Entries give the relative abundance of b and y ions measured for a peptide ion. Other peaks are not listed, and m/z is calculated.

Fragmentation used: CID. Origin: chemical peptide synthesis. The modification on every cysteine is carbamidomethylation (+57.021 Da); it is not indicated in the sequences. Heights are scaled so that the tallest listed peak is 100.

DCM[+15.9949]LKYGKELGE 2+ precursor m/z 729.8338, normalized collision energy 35
pk 276.065 12 [b2]
pk 318.166 5 [y3]
pk 423.100 24 [b3]
pk 518.787 2 [y9^2+]
pk 536.184 15 [b4]
pk 571.254 10 [b9^2+]
pk 575.304 7 [y5]
pk 592.305 10 [y10^2+]
pk 627.797 34 [b10^2+]
pk 632.325 29 [y6]
pk 656.307 17 [b11^2+]
pk 664.279 7 [b5]
pk 672.320 100 [y11^2+]
pk 795.388 41 [y7]
pk 827.343 12 [b6]
pk 884.364 5 [b7]
pk 923.483 22 [y8]
pk 1012.459 10 [b8]
pk 1036.567 12 [y9]
pk 1141.502 5 [b9]
pk 1183.603 5 [y10]

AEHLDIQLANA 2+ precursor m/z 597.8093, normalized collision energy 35
pk 204.098 9 [y2]
pk 275.135 6 [y3]
pk 388.219 7 [y4]
pk 404.203 2 [b7^2+]
pk 451.230 3 [b4]
pk 460.745 14 [b8^2+]
pk 496.264 21 [b9^2+]
pk 497.769 5 [y9^2+]
pk 516.278 11 [y5]
pk 553.285 100 [b10^2+]
pk 562.291 5 [y10^2+]
pk 566.257 7 [b5]
pk 629.362 2 [y6]
pk 679.341 15 [b6]
pk 744.389 1 [y7]
pk 807.400 22 [b7]
pk 920.484 23 [b8]
pk 991.521 47 [b9]
pk 994.532 1 [y9]

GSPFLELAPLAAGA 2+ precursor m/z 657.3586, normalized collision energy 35
pk 218.114 2 [y3]
pk 289.151 3 [y4]
pk 389.182 2 [b4]
pk 499.287 80 [y6]
pk 502.266 16 [b5]
pk 570.325 100 [y7]
pk 631.309 61 [b6]
pk 683.409 58 [y8]
pk 744.393 90 [b7]
pk 812.451 27 [y9]
pk 815.430 74 [b8]
pk 925.535 4 [y10]
pk 1025.567 6 [b10]
pk 1096.604 8 [b11]
pk 1167.641 7 [b12]